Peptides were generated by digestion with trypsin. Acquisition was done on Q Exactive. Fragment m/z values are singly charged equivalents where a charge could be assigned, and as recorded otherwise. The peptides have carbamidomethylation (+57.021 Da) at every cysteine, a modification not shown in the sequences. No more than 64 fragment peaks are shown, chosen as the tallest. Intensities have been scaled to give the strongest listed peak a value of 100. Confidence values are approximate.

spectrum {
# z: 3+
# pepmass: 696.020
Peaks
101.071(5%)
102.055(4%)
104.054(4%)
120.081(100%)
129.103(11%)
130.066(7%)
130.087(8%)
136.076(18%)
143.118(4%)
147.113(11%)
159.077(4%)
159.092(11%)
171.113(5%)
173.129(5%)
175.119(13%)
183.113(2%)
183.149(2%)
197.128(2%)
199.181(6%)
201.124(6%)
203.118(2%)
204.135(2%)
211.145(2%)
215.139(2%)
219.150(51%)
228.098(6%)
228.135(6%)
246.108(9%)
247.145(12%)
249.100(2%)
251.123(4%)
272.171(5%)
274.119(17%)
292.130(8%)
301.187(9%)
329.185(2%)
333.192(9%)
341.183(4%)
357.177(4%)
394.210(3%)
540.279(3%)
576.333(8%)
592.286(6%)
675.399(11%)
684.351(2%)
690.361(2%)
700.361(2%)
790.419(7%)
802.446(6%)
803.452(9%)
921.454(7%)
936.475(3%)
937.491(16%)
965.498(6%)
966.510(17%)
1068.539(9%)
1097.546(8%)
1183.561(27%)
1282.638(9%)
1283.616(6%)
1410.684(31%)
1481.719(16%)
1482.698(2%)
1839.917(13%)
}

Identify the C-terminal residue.
Arginine, i.e. R.

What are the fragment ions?
104.054 imm(M), 120.081 imm(F), 143.118 internal AV-CO, 159.077 internal TG, 171.113 internal AV, 173.129 internal VT-CO, 175.119 y1, 183.113 internal VT-H2O, 201.124 internal VT, 219.150 a2, 228.098 internal TGS-H2O, 228.135 internal GAV, 246.108 internal TGS, 247.145 b2, 329.185 internal GSLA, 576.333 y4, 592.286 y9++, 675.399 y5, 790.419 y6, 937.491 y7, 1068.539 y8, 1183.561 y9, 1282.638 y10, 1410.684 y12, 1481.719 y13, 1839.917 y17

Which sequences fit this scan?
FVTGSLAGAVDMFDVCLKR
Confidence in the match: 0.99
Lower-ranked matches: n/a

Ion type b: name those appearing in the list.
b2.